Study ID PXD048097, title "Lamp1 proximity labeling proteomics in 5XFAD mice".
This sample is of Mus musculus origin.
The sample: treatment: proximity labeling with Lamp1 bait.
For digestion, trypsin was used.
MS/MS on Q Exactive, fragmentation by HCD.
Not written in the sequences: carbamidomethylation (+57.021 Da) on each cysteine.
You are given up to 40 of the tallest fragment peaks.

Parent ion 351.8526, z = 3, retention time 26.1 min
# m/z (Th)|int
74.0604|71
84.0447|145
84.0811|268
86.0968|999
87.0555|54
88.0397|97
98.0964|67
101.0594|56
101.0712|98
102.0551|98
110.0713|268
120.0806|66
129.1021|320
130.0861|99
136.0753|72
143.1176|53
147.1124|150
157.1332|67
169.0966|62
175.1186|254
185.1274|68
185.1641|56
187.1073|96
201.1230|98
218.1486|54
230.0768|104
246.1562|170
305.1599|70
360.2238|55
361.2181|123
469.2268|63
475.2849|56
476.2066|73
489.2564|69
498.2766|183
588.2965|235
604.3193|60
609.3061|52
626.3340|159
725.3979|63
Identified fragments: 175.1186 = y1, 361.2181 = y3, 498.2766 = y4, 626.3340 = y5, 725.3979 = y6, 609.3061 = y5-NH3, 305.1599 = y5-NH3²⁺, 469.2268 = y8-NH3²⁺, 84.0447 = imm Q-NH3, 87.0555 = imm N, 88.0397 = imm D, 101.0712 = imm Q, 110.0713 = imm H
Peptide: VNDVQHSVR [confident]
Modifications: none | Elemental formula: C43H72N16O15 | Theoretical neutral mass: 1052.5363 Da | Mass error: -0.3 ppm | Explained intensity: 31% | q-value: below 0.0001 | Taxon: Mus musculus | Observed mass: 1052.536 Da | Stretches of unproven order: V1-D3, S7-V8